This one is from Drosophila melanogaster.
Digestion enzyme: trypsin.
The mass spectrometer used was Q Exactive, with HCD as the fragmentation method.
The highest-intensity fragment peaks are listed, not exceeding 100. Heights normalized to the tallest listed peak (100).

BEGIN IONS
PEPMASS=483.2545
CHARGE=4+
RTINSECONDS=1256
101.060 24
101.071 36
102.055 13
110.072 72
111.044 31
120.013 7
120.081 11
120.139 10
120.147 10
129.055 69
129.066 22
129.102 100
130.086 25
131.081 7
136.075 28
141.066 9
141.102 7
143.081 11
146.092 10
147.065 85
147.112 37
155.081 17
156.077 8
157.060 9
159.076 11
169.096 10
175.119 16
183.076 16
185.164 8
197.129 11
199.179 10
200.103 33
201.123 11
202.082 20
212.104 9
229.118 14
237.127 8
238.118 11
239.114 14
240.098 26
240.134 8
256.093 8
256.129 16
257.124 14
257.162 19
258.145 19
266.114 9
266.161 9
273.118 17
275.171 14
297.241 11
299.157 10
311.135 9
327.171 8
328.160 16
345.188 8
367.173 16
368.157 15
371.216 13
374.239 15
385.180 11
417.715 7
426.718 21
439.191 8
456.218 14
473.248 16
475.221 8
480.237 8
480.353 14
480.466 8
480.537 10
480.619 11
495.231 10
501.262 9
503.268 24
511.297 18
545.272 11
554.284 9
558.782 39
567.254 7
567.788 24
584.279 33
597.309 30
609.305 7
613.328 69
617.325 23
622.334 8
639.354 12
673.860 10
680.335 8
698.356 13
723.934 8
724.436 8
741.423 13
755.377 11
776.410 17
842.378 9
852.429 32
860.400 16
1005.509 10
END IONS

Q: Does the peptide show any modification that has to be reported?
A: No modifications to list.

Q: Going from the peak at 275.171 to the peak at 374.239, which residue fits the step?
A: Here the gap is 99.068, a match for valine (V) with its residue mass of 99.068.

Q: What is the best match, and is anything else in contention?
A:
- AQQQQLVETQHQHVQK | 99%

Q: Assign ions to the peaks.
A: 101.07 (immonium Q) | 102.06 (immonium E) | 110.07 (immonium H) | 129.10 (y1-H2O) | 130.09 (y1-NH3) | 147.11 (y1) | 183.08 (b2-NH3) | 200.10 (b2) | 257.16 (y2-H2O) | 258.15 (y2-NH3) | 275.17 (y2) | 311.14 (b3-NH3) | 328.16 (b3) | 367.17 (internal-TQH) | 374.24 (y3) | 385.18 (internal-QQQ) | 439.19 (b4-NH3) | 456.22 (b4) | 495.23 (internal-TQHQ) | 503.27 (y8 2+) | 511.30 (y4) | 558.78 (y9-H2O 2+) | 567.25 (b5-NH3) | 567.79 (y9 2+) | 584.28 (b5) | 617.33 (y10 2+) | 622.33 (y5-NH3) | 639.35 (y5) | 673.86 (y11 2+) | 680.34 (b6-NH3) | 776.41 (y6) | 1005.51 (y8)

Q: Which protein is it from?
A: Ataxin-2 homolog (Atx2, Q8SWR8), residues 703 to 718.